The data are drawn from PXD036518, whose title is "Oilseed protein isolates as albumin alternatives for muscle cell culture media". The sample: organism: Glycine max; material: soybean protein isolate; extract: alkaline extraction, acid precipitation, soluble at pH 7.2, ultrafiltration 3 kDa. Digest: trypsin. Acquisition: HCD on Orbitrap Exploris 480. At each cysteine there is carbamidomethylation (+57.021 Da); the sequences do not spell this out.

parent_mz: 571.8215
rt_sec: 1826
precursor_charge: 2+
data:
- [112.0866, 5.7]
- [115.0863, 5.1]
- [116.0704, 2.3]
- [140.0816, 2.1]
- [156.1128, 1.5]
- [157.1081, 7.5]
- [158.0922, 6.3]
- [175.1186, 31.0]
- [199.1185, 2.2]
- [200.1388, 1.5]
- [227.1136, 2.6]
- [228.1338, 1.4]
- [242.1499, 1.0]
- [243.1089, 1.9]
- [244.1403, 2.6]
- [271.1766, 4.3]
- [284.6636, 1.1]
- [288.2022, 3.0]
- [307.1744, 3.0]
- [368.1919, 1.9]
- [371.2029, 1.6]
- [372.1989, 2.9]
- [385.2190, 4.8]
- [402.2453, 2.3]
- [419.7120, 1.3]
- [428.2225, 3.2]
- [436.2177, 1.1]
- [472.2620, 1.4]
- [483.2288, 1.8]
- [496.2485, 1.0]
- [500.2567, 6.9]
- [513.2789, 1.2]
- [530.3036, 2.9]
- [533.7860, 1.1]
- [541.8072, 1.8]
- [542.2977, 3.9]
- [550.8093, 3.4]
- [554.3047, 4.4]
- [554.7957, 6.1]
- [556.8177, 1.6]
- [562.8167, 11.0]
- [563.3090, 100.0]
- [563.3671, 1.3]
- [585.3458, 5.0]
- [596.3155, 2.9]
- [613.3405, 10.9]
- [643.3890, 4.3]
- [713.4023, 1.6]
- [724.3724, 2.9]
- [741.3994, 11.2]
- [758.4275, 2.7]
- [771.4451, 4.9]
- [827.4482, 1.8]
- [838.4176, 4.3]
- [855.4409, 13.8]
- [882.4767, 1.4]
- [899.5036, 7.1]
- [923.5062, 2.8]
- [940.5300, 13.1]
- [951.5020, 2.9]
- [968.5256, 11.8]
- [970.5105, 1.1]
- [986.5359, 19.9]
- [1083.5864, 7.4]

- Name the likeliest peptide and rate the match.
  1. RSQQLQNLR: 99%

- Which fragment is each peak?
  {"y1": 175.1186, "y2": 288.2022, "y3": 402.2453, "y4": 530.3036, "y5": 643.3890, "y6": 771.4451, "y7": 899.5036, "y8": 986.5359, "b2": 244.1403, "b3": 372.1989, "b4": 500.2567, "b5": 613.3405, "b5++": 307.1744, "b6": 741.3994, "b6++": 371.2029, "b7": 855.4409, "b7++": 428.2225, "b8": 968.5256, "y1-H2O": 157.1081, "y1-NH3": 158.0922, "y2-NH3": 271.1766, "y3-NH3": 385.2190, "y4-NH3": 513.2789, "y7-NH3": 882.4767, "b2-NH3": 227.1136, "b4-NH3": 483.2288, "b5-NH3": 596.3155, "b6-NH3": 724.3724, "b7-NH3": 838.4176, "b7-NH3++": 419.7120, "b8-NH3": 951.5020, "a4": 472.2620, "a5": 585.3458, "a6": 713.4023, "a7": 827.4482, "a8": 940.5300, "prec-H2O++": 562.8167, "prec-NH3++": 563.3090, "int NL-CO": 200.1388, "int NL": 228.1338, "int QL": 242.1499, "int QN": 243.1089, "Imm-R-NH3": 112.0866}

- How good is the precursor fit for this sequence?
  Computed m/z 571.8231, giving -2.8 ppm error.